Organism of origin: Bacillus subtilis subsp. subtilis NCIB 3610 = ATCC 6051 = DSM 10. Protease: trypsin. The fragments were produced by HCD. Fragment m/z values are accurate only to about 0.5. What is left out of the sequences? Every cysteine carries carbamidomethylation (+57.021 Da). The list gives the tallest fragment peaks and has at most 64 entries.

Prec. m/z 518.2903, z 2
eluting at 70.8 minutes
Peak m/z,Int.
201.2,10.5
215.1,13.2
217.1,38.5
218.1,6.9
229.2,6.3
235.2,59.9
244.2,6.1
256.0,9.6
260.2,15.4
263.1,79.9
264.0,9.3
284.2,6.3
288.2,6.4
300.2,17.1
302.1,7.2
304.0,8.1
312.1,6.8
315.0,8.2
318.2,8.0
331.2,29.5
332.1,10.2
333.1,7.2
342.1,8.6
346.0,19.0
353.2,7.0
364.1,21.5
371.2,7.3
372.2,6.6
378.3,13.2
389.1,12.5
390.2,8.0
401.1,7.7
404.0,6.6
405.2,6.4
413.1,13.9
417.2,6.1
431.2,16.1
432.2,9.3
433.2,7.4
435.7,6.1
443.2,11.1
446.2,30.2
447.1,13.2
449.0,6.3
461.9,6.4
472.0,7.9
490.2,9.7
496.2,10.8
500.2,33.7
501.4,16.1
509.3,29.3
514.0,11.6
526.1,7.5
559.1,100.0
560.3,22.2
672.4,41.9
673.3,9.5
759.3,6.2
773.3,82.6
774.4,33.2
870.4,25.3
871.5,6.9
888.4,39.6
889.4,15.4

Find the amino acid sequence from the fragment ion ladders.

The precursor ion (m/z 518.2903, charge 2+) has a neutral mass of 1034.566 Da.

y ladder from the C-terminus, baseline water + proton = 19.018:
y2 260.2: +241.2 = maybe K/Q + L/I; order not shown
y3 331.2: +71.0 = A
y4 446.2: +115.0 = D
y5 559.1: +112.9 = L/I
y6 672.4: +113.3 = L/I
y7 773.3: +100.9 = T
y8 888.4: +115.1 = D
From the last y ion to the intact peptide (MH+): 147.2 = F

b series from the N-terminal end, starting value H+ (1.007):
b2 263.1: +262.1 = maybe D + F, or D + M(+15.99), or M + M, or V + Y; order not shown
b3 364.1: +101.0 = T

The steps fix FDTLLDA[241.2 Da], where a mass stands for residues that they leave open. Leu and Ile weigh the same, so both are written L.

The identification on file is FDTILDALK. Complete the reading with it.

LK weighs 241.179, for the gap of 241.2.
The whole peptide comes to 1034.565 Da, against 1034.566 measured.

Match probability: 99%
Interpreted peaks: y2 at 260.2 | y3 at 331.2 | y4 at 446.2 | y5 at 559.1 | y6 at 672.4 | y7 at 773.3 | y8 at 888.4 | b2 at 263.1 | b3 at 364.1 | y8-18 at 870.4 | b3-18 at 346.0 | b7-17 at 759.3 | a2 at 235.2 | precursor-18^2 at 509.3 | y5 13C at 560.3 | y6 13C at 673.3 | y7 13C at 774.4 | y8-18 13C at 871.5